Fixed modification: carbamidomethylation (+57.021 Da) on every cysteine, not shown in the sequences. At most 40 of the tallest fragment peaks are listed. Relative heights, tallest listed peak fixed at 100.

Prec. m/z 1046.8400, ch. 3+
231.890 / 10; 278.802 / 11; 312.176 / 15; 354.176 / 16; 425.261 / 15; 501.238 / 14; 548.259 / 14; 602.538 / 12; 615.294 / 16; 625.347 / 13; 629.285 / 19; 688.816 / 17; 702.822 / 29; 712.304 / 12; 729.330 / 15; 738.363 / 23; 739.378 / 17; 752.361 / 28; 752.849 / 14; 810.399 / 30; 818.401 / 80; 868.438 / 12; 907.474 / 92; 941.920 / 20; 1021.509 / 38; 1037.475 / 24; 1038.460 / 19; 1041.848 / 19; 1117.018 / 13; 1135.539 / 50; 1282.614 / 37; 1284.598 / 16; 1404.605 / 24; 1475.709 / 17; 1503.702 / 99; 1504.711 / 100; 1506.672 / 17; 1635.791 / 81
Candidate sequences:
1) KAEELAEEHGYFVPQQFNNPANAEIHR	almost certain
Modifications: none | Formula: C139H204N40O44 | Theoretical neutral mass: 3137.4955 Da | Precursor mass error: +0.8 ppm | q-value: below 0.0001 | Source protein: Cysteine synthase (BATR1942_18975, A0ABN3ZKM5) | Protein positions: 129-155 | Measured neutral mass: 3137.498 Da
Peak annotations: {"y_2": 312.176, "y_3": 425.261, "y_5": 625.347, "y_6": 739.378, "y_8": 907.474, "y_9": 1021.509, "y_10": 1135.539, "y_11": 1282.614, "y_14": 1635.791, "y_14^2+": 818.401, "y_22^2+": 1284.598, "b_9": 1037.475, "b_11^2+": 629.285, "b_12^2+": 702.822, "b_13": 1503.702, "b_13^2+": 752.361, "a_13": 1475.709, "int(PQQ)": 354.176, "int(PQQFNN)": 729.330, "b_13 13C": 1504.711}

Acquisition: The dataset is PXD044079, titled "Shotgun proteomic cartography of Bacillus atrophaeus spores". Sample from Bacillus atrophaeus ATCC 9372. Sample details: strain: ATCC 9372; material: spores; extract: SDS-PAGE single band, trypsin digest. Enzymatic digestion was performed using trypsin. The measurements were made on Q Exactive HF.